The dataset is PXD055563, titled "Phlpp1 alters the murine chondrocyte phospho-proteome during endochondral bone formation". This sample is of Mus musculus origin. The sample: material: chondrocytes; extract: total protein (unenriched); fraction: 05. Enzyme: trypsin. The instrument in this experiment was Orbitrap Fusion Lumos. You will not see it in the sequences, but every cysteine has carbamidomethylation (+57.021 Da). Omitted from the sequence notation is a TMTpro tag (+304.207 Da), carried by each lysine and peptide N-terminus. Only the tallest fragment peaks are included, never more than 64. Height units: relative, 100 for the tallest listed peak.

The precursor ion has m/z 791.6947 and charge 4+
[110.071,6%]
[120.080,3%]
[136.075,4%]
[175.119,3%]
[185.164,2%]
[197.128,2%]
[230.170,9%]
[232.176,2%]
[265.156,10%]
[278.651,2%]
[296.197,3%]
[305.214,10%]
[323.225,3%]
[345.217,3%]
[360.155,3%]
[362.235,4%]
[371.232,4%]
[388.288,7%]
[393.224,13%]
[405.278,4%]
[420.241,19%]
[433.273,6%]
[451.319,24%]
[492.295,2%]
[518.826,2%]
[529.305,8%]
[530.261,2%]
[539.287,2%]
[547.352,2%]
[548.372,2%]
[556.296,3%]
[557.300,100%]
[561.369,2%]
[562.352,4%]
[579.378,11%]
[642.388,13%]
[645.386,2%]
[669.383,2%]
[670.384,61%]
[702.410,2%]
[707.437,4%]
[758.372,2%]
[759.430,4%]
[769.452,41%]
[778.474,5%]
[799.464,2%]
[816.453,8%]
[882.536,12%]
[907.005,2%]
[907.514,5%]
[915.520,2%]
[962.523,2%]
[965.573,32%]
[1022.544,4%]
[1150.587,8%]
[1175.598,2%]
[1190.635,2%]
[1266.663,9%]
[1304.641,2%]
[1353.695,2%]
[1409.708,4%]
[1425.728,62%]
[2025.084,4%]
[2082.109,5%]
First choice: DHIVLTVGPDKNPFDEAQQK (confidence 99%)
Chemical formula: C123[13C]21H230N30[15N]6O42 | Precursor error: +0.1 ppm | Backbone bonds with an ion: 16 of 19 | Neutral mass: 3162.750 Da
Peaks accounted for: 451.319 y_1; 579.378 y_2; 707.437 y_3; 778.474 y_4; 907.514 y_5; 1022.544 y_6; 1266.663 y_8; 907.005 y_10(2+); 2025.084 y_12; 2082.109 y_13; 915.520 y_19(3+); 420.241 b_1; 557.300 b_2; 670.384 b_3; 769.452 b_4; 882.536 b_5; 492.295 b_6(2+); 561.369 y_2-H2O; 562.352 y_2-NH3; 539.287 b_2-H2O; 965.573 b_6-H2O; 529.305 a_2; 642.388 a_3; 360.155 int(PFD); 547.352 int(KN); 645.386 int(PDK); 702.410 int(GPDK); 759.430 int(PDKN); 110.071 immonium H; 120.080 immonium F; 305.214 intact tag